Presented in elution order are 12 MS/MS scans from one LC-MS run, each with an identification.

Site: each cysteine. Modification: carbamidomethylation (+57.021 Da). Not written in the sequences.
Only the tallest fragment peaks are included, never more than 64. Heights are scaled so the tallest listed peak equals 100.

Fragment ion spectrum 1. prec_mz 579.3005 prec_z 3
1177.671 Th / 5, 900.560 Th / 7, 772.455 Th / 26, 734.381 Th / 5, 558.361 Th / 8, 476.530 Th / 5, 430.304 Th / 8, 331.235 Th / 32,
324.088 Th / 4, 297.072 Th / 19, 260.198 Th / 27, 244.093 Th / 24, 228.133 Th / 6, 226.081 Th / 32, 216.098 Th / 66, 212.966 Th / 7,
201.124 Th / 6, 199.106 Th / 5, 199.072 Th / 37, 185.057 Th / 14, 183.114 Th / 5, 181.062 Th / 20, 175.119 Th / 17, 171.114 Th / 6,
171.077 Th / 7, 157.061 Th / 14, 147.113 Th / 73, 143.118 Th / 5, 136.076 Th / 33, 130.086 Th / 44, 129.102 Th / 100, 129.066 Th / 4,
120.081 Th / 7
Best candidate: NESDLGGYKDVQVAIK
Estimated probability: 99%
Competing matches: nothing close
Mods: none
Formula: C75H122N20O27
Explained intensity: 74%
Measured neutral mass: 1734.880 Da
Peak assignments: {"y1-H2O": 129.102, "y1-NH3": 130.086, "Y immonium": 136.076, "int. LG-CO": 143.118, "y1": 147.113, "int. LG": 171.114, "a2": 216.098, "b2-H2O": 226.081, "int. VQ": 228.133, "b2": 244.093, "y2": 260.198, "y3": 331.235, "y4": 430.304, "y5": 558.361, "y7": 772.455, "y8": 900.560, "y11": 1177.671}

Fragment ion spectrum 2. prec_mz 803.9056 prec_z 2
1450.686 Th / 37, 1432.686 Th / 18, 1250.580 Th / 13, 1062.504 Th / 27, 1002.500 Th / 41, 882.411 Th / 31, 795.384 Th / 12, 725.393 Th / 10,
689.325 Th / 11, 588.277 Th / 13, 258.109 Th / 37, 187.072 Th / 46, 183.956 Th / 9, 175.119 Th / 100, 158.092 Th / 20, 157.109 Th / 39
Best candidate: RPQTLEYNPFGER
Estimated probability: 90%
Competing matches: nothing close
Mods: none
Formula: C71H107N21O22
Explained intensity: 79%
Measured neutral mass: 1605.797 Da
Peak assignments: {"y1-H2O": 157.109, "y1-NH3": 158.092, "y1": 175.119, "int. GE": 187.072, "y5-NH3": 588.277, "b6": 725.393, "precursor-NH3++": 795.384, "y7": 882.411, "b8": 1002.500, "b12": 1432.686, "y12": 1450.686}

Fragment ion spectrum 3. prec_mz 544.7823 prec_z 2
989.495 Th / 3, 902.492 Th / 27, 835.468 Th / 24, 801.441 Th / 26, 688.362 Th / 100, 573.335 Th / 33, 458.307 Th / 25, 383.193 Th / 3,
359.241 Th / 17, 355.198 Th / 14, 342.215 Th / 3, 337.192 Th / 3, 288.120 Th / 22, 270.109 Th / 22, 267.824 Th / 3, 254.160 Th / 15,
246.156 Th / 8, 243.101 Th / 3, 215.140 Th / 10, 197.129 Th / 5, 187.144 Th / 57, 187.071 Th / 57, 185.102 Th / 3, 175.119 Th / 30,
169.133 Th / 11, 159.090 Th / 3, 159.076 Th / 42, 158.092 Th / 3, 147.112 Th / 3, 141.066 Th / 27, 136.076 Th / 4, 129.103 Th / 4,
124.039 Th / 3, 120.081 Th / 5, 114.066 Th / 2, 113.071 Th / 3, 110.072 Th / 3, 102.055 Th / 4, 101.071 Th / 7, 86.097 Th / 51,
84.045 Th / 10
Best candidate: GETIDDVLAR
Estimated probability: 99%
Competing matches: nothing close
Mods: none
Formula: C45H77N13O18
Explained intensity: 80%
Measured neutral mass: 1087.550 Da
Peak assignments: {"E-H2O immonium": 84.045, "L/I immonium": 86.097, "E immonium": 102.055, "y1-NH3": 158.092, "a2": 159.076, "y1": 175.119, "b2": 187.071, "int. TI-CO": 187.144, "int. TI-H2O": 197.129, "int. TI": 215.140, "y2": 246.156, "b3-H2O": 270.109, "b3": 288.120, "y3-NH3": 342.215, "y3": 359.241, "b4-H2O": 383.193, "y4": 458.307, "y5": 573.335, "y6": 688.362, "y7": 801.441, "y8": 902.492}

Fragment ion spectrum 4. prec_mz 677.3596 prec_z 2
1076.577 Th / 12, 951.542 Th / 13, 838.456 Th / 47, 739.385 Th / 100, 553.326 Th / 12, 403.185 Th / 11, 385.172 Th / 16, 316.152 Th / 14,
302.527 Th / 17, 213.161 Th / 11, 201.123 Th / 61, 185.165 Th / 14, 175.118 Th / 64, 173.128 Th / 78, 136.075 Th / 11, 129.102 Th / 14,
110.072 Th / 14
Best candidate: SLSDLVGEGALHR
Estimated probability: 99%
Competing matches: nothing close
Mods: none
Formula: C57H96N18O20
Explained intensity: 89%
Measured neutral mass: 1352.705 Da
Peak assignments: {"H immonium": 110.072, "a2": 173.128, "y1": 175.118, "int. LV-CO": 185.165, "b2": 201.123, "int. LV": 213.161, "int. LSD": 316.152, "b4-H2O": 385.172, "b4": 403.185, "y5": 553.326, "y7": 739.385, "y8": 838.456, "y9": 951.542}

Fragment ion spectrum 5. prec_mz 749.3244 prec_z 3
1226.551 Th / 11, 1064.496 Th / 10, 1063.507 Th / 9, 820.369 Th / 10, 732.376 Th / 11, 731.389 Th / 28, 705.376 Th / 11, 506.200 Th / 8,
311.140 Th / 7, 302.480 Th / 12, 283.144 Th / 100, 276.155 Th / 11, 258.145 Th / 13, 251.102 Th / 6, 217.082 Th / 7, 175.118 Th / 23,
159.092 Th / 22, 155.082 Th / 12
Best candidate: FYDTGSYWYDKSNIDDEK
Estimated probability: 90%
Competing matches: nothing close
Mods: none
Formula: C102H136N22O36
Explained intensity: 66%
Measured neutral mass: 2244.951 Da
Peak assignments: {"W immonium": 159.092, "int. DT": 217.082, "int. SY": 251.102, "y2-H2O": 258.145, "y2": 276.155, "a2": 283.144, "b2": 311.140, "y4": 506.200, "y7": 820.369, "y9": 1063.507, "y10": 1226.551}

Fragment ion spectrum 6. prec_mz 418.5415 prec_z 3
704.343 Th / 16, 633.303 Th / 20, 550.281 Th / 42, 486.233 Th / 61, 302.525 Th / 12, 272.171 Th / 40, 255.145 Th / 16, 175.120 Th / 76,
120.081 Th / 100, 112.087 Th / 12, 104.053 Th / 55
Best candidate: DRVDFAMFPR
Estimated probability: 99%
Competing matches: nothing close
Mods: none
Formula: C56H84N16O15S
Explained intensity: 97%
Measured neutral mass: 1252.603 Da
Peak assignments: {"M immonium": 104.053, "R-NH3 immonium": 112.087, "F immonium": 120.081, "y1": 175.120, "y2-NH3": 255.145, "y2": 272.171, "b4": 486.233, "y4": 550.281, "b5": 633.303, "b6": 704.343}

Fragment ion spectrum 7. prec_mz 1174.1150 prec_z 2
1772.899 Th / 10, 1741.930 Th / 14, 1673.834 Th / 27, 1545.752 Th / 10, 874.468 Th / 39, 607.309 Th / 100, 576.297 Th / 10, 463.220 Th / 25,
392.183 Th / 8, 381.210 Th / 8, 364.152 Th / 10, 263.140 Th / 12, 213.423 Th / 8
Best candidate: VYEAIVKGENIQEPGIPESFK
Estimated probability: 90%
Competing matches: nothing close
Mods: none
Formula: C107H167N25O34
Explained intensity: 72%
Measured neutral mass: 2346.215 Da
Peak assignments: {"b2": 263.140, "int. YEA": 364.152, "y3": 381.210, "b3": 392.183, "b4": 463.220, "y5": 607.309, "y8": 874.468}

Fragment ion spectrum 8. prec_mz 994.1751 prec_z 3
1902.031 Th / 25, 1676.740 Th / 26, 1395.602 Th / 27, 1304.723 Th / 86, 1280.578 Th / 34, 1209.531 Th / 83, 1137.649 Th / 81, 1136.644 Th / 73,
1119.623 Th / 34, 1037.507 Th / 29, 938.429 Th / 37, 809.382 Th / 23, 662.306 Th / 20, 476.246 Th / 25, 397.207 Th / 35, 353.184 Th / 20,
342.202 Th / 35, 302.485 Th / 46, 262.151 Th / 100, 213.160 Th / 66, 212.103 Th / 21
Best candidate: QTVSSIRPPAVPAPLADAGDVEFADVDSR
Estimated probability: 90%
Competing matches: nothing close
Mods: none
Formula: C129H206N36O45
Explained intensity: 76%
Measured neutral mass: 2979.503 Da
Peak assignments: {"b2-H2O": 212.103, "y2": 262.151, "int. PLAD": 397.207, "y4": 476.246, "y6": 662.306, "y7": 809.382, "y8": 938.429, "y9": 1037.507, "b11-NH3": 1119.623, "b11": 1136.644, "b11 13C": 1137.649, "y11": 1209.531, "y12": 1280.578, "b13": 1304.723, "y13": 1395.602}

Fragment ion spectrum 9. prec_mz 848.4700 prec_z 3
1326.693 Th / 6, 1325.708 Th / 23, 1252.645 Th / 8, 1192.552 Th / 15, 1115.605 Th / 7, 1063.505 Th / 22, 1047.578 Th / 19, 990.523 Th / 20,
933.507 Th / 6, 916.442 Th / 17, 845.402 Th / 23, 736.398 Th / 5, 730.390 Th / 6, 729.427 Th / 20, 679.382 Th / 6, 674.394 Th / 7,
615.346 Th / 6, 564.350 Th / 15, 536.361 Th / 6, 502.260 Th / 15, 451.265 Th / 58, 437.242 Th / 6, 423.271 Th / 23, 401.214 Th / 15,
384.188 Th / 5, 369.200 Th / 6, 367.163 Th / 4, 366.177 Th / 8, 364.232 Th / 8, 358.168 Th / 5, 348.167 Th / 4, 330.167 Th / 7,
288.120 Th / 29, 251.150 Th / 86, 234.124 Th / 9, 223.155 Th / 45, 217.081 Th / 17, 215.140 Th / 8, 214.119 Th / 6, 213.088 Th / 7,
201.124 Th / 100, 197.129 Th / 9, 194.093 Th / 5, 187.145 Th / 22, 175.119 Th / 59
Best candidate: TVIHLDGLAAARPALEADIAAVAER
Estimated probability: 90%
Competing matches: nothing close
Mods: none
Formula: C111H187N33O35
Explained intensity: 45%
Measured neutral mass: 2542.388 Da
Peak assignments: {"y1": 175.119, "b2": 201.124, "int. AAA": 214.119, "y3-NH3": 358.168, "int. IHL": 364.232, "int. HLD": 366.177, "a4": 423.271, "b4": 451.265, "b5": 564.350, "b6": 679.382, "y7": 729.427, "b7": 736.398, "y20++": 990.523, "y22++": 1115.605, "y13": 1325.708}

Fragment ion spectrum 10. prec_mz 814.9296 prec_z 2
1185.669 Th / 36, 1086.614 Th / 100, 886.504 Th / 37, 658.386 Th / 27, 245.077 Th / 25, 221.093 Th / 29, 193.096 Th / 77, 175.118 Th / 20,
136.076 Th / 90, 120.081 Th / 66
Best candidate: GADEAVSIIDAVDVVR
Estimated probability: 90%
Competing matches: nothing close
Mods: none
Formula: C69H117N19O26
Explained intensity: 48%
Measured neutral mass: 1627.845 Da
Peak assignments: {"y1": 175.118, "int. DE": 245.077, "y6": 658.386, "y8": 886.504, "y10": 1086.614, "y11": 1185.669}

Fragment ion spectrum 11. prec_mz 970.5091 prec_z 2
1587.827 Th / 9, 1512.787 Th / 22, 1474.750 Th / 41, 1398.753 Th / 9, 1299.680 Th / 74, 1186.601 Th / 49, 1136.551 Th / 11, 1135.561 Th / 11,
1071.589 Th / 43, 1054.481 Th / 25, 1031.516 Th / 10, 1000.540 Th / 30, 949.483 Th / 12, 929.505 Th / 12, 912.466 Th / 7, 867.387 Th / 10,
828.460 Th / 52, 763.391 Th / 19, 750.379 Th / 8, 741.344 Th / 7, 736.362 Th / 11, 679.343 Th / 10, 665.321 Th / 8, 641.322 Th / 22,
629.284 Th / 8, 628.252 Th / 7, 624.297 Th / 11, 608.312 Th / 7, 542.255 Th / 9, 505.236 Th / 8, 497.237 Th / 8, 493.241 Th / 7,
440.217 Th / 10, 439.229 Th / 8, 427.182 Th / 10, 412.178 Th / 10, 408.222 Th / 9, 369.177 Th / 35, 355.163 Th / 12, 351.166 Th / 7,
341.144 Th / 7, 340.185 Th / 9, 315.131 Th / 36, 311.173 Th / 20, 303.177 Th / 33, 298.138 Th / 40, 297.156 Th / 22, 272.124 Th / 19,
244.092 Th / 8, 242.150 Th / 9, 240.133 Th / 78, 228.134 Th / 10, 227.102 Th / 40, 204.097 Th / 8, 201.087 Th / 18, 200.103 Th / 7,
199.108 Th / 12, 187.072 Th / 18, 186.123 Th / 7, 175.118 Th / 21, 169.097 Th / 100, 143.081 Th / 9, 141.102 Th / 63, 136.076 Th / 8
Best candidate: DAQLNVLDAATPLLSDGAR
Estimated probability: 99%
Competing matches: nothing close
Mods: none
Formula: C82H138N24O30
Explained intensity: 36%
Measured neutral mass: 1939.004 Da
Peak assignments: {"y1": 175.118, "b2": 187.072, "int. DGA": 244.092, "y3": 303.177, "b3": 315.131, "y5": 505.236, "b5": 542.255, "b6-NH3": 624.297, "b6": 641.322, "y8": 828.460, "y9-NH3": 912.466, "y9": 929.505, "y10": 1000.540, "y11": 1071.589, "y12": 1186.601, "y13": 1299.680, "y14": 1398.753, "y15": 1512.787}

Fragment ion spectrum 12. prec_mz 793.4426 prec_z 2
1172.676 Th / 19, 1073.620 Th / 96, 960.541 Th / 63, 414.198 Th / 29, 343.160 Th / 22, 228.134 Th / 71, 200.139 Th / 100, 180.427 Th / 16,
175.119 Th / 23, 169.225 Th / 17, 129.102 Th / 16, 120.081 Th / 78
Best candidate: NLDAVLSETELLLR
Estimated probability: 90%
Competing matches: nothing close
Mods: none
Formula: C69H120N18O24
Explained intensity: 73%
Measured neutral mass: 1584.871 Da
Peak assignments: {"y1": 175.119, "a2": 200.139, "b2": 228.134, "b3": 343.160, "b4": 414.198, "y8": 960.541, "y9": 1073.620}

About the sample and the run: Taxon: Microbacterium sp. The study examines the proteome of Microbacterium sp. HG3 exposed to 10 µM uranyl nitrate compared with unexposed control cultures. Samples were taken 30 min, 4 h and 24 h after exposure, and spectra were searched against a protein database derived from the strain's complete genome. Sample details: strain: HG3. Proteins were digested with trypsin. Acquired on Q Exactive HF.